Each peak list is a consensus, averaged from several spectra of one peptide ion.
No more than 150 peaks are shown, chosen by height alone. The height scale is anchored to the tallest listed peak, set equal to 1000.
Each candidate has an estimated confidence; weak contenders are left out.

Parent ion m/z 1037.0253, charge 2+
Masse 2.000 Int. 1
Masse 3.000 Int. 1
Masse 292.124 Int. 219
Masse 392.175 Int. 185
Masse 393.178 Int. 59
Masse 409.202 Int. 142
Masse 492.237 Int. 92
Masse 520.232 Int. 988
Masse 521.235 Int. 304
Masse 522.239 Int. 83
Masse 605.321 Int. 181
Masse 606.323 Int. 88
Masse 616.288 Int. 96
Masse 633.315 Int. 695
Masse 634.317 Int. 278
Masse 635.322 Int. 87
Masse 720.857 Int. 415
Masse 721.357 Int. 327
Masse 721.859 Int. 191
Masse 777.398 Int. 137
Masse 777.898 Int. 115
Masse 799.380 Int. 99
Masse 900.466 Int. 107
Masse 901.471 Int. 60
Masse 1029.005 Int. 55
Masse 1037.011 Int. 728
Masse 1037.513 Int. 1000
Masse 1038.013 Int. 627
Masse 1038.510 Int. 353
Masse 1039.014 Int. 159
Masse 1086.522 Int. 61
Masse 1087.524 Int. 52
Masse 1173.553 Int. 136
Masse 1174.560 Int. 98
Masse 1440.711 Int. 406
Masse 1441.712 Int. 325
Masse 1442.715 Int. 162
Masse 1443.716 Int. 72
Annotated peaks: 799.380 y6+, 1086.522 y9+ +STV, 1173.553 y10+ +S, 1440.711 y13+ +PGI, 720.857 y13++, 777.398 y14++ +I, 392.175 b3+ +DIY, 520.232 b4+ +Q, 633.315 b5+ +I, 900.466 b8+ +PGI, 616.288 b5-NH3+, 492.237 a4+, 605.321 a5+, 1037.011 p++, 292.124 int. YQ, 393.178 b3+ iso1, 521.235 b4+ iso1, 522.239 b4+ iso2, 606.323 a5+ iso1, 634.317 b5+ iso1, 635.322 b5+ iso2, 721.357 y13++ iso1, 721.859 y13++ iso2, 777.898 y14++ iso1, 901.471 b8+ iso1, 1037.513 p++ iso1, 1038.013 p++ iso2, 1038.510 p++ iso3, 1087.524 y9+ iso1, 1174.560 y10+ iso1, 1441.712 y13+ iso1, 1442.715 y13+ iso2, 1443.716 y13+ iso3
Top candidate: DIYQIPGISSTVNMEHIR (strong)
Molecular formula: C90H145N25O29S
Backbone bonds with an ion: 6 of 17
Order not fixed by the main ion series: D1-Y3, P6-I8, S10-V12, N13-R18

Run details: The sample was obtained from Zea mays. Fragmentation technique: CID.